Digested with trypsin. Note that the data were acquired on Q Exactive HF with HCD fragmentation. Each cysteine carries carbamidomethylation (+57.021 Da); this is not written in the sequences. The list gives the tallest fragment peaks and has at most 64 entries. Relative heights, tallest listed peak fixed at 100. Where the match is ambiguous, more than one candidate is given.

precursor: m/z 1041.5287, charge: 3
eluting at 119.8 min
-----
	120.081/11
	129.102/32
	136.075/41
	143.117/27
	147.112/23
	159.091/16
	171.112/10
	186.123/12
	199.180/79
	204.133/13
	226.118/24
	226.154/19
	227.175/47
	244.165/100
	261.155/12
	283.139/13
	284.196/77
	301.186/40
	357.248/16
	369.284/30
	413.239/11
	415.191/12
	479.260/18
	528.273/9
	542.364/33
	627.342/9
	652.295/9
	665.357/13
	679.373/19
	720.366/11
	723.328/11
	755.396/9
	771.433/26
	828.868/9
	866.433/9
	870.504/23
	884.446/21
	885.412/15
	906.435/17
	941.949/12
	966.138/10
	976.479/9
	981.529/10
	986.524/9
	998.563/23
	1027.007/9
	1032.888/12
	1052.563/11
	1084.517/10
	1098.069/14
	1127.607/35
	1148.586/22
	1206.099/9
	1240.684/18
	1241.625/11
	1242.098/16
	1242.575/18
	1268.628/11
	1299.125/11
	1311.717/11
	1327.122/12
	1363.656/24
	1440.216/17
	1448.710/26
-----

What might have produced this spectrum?
#1 LLGIEDADTPSRDDLAEALEQVNDGKIPK | very strong, 99%

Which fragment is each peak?
129.102 is y1-H2O; 143.117 is LG-CO internal; 147.112 is y1; 171.112 is LG internal; 186.123 is GK internal; 199.180 is a2; 226.154 is y2-H2O; 227.175 is b2; 244.165 is y2; 284.196 is b3; 357.248 is y3; 413.239 is LGIE internal; 415.191 is NDGK internal; 542.364 is y5; 771.433 is y7; 870.504 is y8; 906.435 is b17++; 941.949 is b18++; 966.138 is y27+++; 981.529 is y9-NH3; 998.563 is y9; 1098.069 is y20++; 1127.607 is y10; 1148.586 is y21++; 1206.099 is y22++; 1240.684 is y11; 1241.625 is y23++; 1268.628 is b12; 1299.125 is y24++; 1311.717 is y12; 1363.656 is y25++; 1440.216 is b27++; 1448.710 is y27++